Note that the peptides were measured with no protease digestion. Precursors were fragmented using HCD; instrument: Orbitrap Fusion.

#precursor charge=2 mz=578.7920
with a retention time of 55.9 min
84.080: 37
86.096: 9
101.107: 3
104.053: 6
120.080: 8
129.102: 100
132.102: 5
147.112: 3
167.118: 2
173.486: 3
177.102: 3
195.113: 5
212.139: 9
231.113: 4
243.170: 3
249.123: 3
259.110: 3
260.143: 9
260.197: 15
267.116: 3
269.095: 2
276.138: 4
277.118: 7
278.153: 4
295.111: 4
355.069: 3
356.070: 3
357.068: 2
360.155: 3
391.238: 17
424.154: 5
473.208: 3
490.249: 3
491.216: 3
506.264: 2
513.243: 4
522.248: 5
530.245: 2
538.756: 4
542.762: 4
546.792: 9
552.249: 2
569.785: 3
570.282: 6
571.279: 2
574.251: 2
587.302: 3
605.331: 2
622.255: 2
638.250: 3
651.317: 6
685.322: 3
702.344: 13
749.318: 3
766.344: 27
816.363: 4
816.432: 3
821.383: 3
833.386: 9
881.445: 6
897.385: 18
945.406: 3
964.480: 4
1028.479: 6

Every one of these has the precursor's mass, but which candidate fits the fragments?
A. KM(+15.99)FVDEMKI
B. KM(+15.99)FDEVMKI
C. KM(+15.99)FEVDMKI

It is C, KM(+15.99)FEVDMKI. Totals of matched b and y ions: 9 for A, 9 for B and 13 for C.

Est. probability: 99%
Peak identities:
- 84.080: imm. K-NH3
- 86.096: imm. L/I
- 101.107: a1
- 104.053: imm. M
- 120.080: imm. F
- 132.102: y1
- 212.139: b2-CH4SO
- 243.170: y2-NH3
- 259.110: b2-NH3
- 260.197: y2
- 276.138: b2
- 391.238: y3
- 424.154: internal M(+15.99)FE
- 491.216: internal FEVD
- 506.264: y4
- 513.243: b8++
- 546.792: parent-CH4SO++
- 552.249: b4
- 569.785: parent-H2O++
- 570.282: parent-NH3++
- 605.331: y5
- 651.317: b5
- 702.344: b6-CH4SO
- 749.318: b6-NH3
- 766.344: b6
- 833.386: b7-CH4SO
- 881.445: y7
- 897.385: b7
- 964.480: y8-CH4SO
- 1028.479: y8